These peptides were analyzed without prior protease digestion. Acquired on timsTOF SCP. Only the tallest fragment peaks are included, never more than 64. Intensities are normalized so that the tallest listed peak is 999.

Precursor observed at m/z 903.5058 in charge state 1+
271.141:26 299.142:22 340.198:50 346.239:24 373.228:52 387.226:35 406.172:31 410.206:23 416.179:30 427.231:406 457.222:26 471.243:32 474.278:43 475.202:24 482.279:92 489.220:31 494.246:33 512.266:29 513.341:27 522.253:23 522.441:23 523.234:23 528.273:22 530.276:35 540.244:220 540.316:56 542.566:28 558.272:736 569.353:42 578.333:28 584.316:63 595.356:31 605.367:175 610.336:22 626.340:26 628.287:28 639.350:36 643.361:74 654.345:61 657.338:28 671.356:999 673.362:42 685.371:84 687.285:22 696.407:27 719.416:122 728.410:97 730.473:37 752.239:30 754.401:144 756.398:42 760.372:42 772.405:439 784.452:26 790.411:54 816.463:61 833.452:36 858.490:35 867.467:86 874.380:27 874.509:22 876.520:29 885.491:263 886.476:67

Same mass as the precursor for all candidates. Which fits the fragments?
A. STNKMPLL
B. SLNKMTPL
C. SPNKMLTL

C (SPNKMLTL). In terms of matched b and y ions, the counts are 2 for A, 2 for B and 9 for C.

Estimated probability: 99%
Ions assigned:
271.141 → a3
299.142 → b3
340.198 → int. PNK
346.239 → y3
373.228 → int. KML
410.206 → b4-NH3
427.231 → b4
471.243 → int. PNKM
474.278 → int. KMLT
530.276 → a5
558.272 → b5
584.316 → int. PNKML
605.367 → y5
643.361 → a6
671.356 → b6
685.371 → int. PNKMLT
719.416 → y6
754.401 → b7-H2O
772.405 → b7
816.463 → y7
885.491 → precursor-H2O
886.476 → precursor-NH3